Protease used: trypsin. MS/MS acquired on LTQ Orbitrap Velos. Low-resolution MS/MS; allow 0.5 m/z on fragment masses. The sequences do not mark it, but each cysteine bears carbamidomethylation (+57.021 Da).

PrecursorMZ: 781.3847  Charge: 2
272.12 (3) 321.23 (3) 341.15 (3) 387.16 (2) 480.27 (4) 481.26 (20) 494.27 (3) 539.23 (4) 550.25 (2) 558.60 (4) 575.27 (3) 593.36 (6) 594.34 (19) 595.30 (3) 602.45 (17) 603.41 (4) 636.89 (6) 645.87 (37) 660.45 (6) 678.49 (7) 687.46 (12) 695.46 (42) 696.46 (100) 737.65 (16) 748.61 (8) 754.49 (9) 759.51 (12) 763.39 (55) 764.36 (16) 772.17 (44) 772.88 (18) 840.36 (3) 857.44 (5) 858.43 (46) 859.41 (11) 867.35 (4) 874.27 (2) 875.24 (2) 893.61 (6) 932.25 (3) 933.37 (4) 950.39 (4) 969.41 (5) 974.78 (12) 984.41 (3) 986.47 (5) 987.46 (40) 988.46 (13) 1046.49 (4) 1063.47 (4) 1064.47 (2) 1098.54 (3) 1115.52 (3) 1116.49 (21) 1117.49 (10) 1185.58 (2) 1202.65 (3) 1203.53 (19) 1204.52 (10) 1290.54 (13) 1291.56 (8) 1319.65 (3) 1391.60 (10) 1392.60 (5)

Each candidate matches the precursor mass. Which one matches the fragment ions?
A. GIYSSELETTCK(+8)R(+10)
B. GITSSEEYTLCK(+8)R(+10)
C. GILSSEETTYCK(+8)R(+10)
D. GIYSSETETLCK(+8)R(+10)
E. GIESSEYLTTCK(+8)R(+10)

Best fit: B

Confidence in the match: secure
Peak identities: y2+ (321.23) | y3+ (481.26) | y4+ (594.34) | y5+ (695.46) | y6+ (858.43) | y7+ (987.46) | y7++ (494.27) | y8+ (1116.49) | y9+ (1203.53) | y9++ (602.45) | y10+ (1290.54) | y10++ (645.87) | y11+ (1391.60) | y11++ (696.46) | b3+ (272.12) | b6+ (575.27) | b8+ (867.35) | y6-H2O+ (840.36) | y7-H2O+ (969.41) | y8-H2O+ (1098.54) | y9-H2O+ (1185.58) | y11-H2O++ (687.46) | b4-H2O+ (341.15) | b9-H2O+ (950.39) | b10-H2O+ (1063.47) | p-H2O++ (772.17) | y4+ isotope (595.30) | y6+ isotope (859.41) | y7+ isotope (988.46) | y8+ isotope (1117.49) | y9+ isotope (1204.52) | y10+ isotope (1291.56) | y11+ isotope (1392.60)